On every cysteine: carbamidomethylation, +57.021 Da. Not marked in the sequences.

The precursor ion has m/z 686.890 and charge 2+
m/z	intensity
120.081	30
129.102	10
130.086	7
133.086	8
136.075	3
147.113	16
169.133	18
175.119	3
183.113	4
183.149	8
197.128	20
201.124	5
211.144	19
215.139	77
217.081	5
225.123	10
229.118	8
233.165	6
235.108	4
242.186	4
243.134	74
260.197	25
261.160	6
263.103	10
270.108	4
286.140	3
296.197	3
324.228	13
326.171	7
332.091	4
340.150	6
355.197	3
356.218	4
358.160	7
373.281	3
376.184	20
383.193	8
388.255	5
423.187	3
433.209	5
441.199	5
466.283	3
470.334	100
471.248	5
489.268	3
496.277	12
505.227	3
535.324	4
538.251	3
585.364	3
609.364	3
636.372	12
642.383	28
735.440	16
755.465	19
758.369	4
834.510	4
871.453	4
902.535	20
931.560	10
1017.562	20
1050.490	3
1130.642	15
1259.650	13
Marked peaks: y1 (147.113), y2 (260.197), y3 (373.281), y4 (470.334), y5 (585.364), y6 (642.383), y7 (755.465), y8 (902.535), y9 (1017.562), y10 (1130.642), b2 (243.134), b3 (356.218), b4 (471.248), y1-H2O (129.102), y1-NH3 (130.086), y2-H2O (242.186), b2-H2O (225.123), a2 (215.139), internal PL-CO (183.149), internal LD-CO (201.124), internal PL (211.144), internal LD (229.118), internal FL-CO (233.165), internal DF-CO (235.108), internal FL (261.160), internal DF (263.103), internal GDP (270.108), internal LGD (286.140), internal PLL (324.228), internal DPL (326.171), internal ELD-H2O (340.150), internal ELD (358.160), internal LDF (376.184), internal LGDP (383.193), internal DFLG (433.209), internal LDFL (489.268), internal ELDF (505.227), imm. F (120.081)
Assignment: LELDFLGDPLLK 99%
Formula: C65H105N13O19
Bonds covered: 10 of 11
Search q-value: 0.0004
Source protein: Organic cation transporter protein-like (LOC118274067, A0A2H1VFS1)
Position in protein: 305-316
Neutral mass: 1371.765 Da

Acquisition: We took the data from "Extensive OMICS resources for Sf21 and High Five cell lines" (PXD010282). Species in the dataset: Spodoptera frugiperda and Trichoplusia ni. Sample conditions: strain: Sf21; material: cells; extract: tryptic peptides, high pH reversed-phase prefractionated; method: MaxQuant Andromeda peak list, HCD FTMS. The proteins were cleaved with trypsin. Peaks come from MaxQuant's processed lists, in which most multiply charged fragments are given as 1+.